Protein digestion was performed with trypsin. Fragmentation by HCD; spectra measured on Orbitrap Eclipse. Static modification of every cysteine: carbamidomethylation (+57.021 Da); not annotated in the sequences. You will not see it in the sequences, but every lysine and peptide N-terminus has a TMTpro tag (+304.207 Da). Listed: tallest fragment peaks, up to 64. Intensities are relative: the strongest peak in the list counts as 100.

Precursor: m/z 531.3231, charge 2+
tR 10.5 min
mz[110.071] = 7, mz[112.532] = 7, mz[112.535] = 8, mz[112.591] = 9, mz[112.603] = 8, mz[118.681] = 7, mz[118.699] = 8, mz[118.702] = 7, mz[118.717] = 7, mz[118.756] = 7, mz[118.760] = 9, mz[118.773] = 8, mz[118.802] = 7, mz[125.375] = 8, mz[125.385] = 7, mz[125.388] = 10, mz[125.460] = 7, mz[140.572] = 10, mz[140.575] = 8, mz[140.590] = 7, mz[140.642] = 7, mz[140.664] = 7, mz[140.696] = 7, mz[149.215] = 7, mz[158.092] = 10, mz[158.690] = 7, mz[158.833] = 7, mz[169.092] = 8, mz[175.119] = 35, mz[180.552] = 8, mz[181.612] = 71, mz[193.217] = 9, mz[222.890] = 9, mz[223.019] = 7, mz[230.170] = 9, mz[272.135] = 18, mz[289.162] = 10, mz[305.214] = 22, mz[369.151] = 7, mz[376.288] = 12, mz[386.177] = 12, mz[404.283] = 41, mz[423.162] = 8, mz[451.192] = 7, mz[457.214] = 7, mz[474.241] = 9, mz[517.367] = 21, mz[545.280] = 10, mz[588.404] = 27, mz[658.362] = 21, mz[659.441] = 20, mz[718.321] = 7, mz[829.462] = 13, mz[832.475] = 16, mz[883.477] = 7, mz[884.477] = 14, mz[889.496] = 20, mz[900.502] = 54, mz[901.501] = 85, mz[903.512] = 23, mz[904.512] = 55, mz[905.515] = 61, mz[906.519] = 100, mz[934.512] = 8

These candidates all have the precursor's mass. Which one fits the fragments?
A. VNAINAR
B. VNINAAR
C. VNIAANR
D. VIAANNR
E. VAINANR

Chosen: D (VIAANNR). Count the b and y ions that match: 3 for A, 3 for B, 4 for C, 9 for D and 6 for E.

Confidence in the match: firm
Fragment matches: y1-NH3 = 158.09, y1 = 175.12, y2-NH3 = 272.14, y2 = 289.16, whole tag = 305.21, a1 = 376.29, y3-NH3 = 386.18, b1 = 404.28, y4-NH3 = 457.21, y4 = 474.24, b2 = 517.37, y5 = 545.28, b3 = 588.40, y6 = 658.36, b4 = 659.44